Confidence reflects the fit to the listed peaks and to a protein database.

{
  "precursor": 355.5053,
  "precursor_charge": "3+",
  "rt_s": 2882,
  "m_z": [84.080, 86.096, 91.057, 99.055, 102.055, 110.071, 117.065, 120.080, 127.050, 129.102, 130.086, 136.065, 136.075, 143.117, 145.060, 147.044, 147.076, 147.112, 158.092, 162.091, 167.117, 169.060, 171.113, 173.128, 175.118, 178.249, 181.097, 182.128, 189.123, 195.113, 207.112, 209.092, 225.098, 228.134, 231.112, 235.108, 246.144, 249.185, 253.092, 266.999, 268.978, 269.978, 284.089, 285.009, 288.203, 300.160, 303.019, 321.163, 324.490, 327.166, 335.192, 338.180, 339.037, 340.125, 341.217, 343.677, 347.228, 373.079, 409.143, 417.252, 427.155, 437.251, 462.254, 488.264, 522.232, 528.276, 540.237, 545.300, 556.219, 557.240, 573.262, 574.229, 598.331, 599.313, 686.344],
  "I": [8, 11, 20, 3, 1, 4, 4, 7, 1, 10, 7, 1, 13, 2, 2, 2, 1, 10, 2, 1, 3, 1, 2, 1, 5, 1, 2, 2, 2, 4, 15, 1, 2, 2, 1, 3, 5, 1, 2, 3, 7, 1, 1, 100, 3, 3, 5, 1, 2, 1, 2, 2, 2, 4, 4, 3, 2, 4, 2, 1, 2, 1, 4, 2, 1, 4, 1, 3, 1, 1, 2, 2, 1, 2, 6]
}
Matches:
1. GSSFSHDSIK: confident, 99%
Modifications: none | Calculated mass: 1063.4934 Da | Precursor mass error: +0.6 ppm | Intensity explained: 24% | Neutral mass: 1063.494 Da | Order not shown by the fragments: G1-S2, S3-F4, S8-I9
Marked peaks:
mz,ion
84.080,imm(K-NH3)
86.096,imm(L/I)
110.071,imm(H)
117.065,a2
120.080,imm(F)
127.050,b2-H2O
129.102,y1-H2O
130.086,y1-NH3
145.060,b2
147.112,y1
300.160,y5++
343.677,y6++
347.228,y3
462.254,y4
599.313,y5
686.344,y6

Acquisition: Recorded for this sample: organism: Saccharomyces cerevisiae. Digest: trypsin. Precursor fragmentation: HCD.